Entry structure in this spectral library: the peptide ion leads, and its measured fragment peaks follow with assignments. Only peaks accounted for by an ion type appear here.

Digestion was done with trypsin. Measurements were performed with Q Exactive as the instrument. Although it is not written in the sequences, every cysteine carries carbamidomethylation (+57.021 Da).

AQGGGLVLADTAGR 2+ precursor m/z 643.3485
mz=101.071 int=5 imm Q, mz=112.087 int=4 imm R-NH3, mz=157.134 int=6 int(LA-CO),
mz=158.093 int=6 y1-NH3, mz=171.113 int=5 int(GL), mz=175.120 int=13 y1,
mz=183.077 int=28 b2-NH3, mz=185.129 int=4 int(LA), mz=185.165 int=7 int(LV-CO),
mz=186.086 int=2 int(QG), mz=200.104 int=28 b2, mz=213.160 int=7 int(LV),
mz=215.115 int=6 y2-NH3, mz=230.114 int=3 int(TAG), mz=232.141 int=3 y2,
mz=243.109 int=4 int(QGG), mz=257.125 int=4 b3, mz=270.181 int=7 int(GLV),
mz=284.198 int=19 int(VLA), mz=285.157 int=9 int(GGGL), mz=286.151 int=2 y3-NH3,
mz=303.177 int=6 y3, mz=383.266 int=12 int(GLVL), mz=404.227 int=51 y4,
mz=519.254 int=13 y5, mz=590.291 int=31 y6, mz=703.375 int=67 y7,
mz=802.443 int=52 y8, mz=915.525 int=10 y9, mz=972.545 int=14 y10,
mz=1029.571 int=19 y11, mz=1086.589 int=100 y12, mz=1196.639 int=6 y13-H2O
Probability correct: 98%